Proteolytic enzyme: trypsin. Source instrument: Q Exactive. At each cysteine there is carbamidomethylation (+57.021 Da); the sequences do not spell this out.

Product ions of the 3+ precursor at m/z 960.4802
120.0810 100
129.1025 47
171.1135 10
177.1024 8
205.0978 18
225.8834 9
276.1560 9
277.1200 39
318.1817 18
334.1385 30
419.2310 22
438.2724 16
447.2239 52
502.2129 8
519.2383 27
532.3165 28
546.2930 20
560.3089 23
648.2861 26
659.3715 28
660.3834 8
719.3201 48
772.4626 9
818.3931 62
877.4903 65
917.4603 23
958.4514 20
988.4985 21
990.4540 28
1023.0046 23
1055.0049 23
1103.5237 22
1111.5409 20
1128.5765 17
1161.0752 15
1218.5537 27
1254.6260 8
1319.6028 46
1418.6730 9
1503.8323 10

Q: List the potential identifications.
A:
1) LGFEIVIKPM(+15.99)LGM(+15.99)VTDDAVVAENEEK [90%]

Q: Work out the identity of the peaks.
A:
| m/z | ion |
|---|---|
| 120.0810 | immonium F |
| 818.3931 | y7 |
| 447.2239 | b4 |
| 719.3201 | y6 |
| 129.1025 | y1-18 |
| 1319.6028 | y12 |
| 277.1200 | internal-FE |
| 334.1385 | internal-GFE |
| 990.4540 | y18(2+) |
| 532.3165 | a5 |
| 659.3715 | b6 |
| 519.2383 | y4 |
| 1218.5537 | y11 |
| 648.2861 | y5 |
| 560.3089 | b5 |
| 917.4603 | y8 |
| 419.2310 | a4 |
| 1103.5237 | y10 |
| 988.4985 | y9 |
| 958.4514 | y18-64(2+) |
| 318.1817 | b3 |
| 205.0978 | internal-GF |
| 171.1135 | b2 |
| 772.4626 | b7 |
| 276.1560 | y2 |
| 1418.6730 | y13 |
| 502.2129 | y4-17 |
| 177.1024 | internal-GF-28 |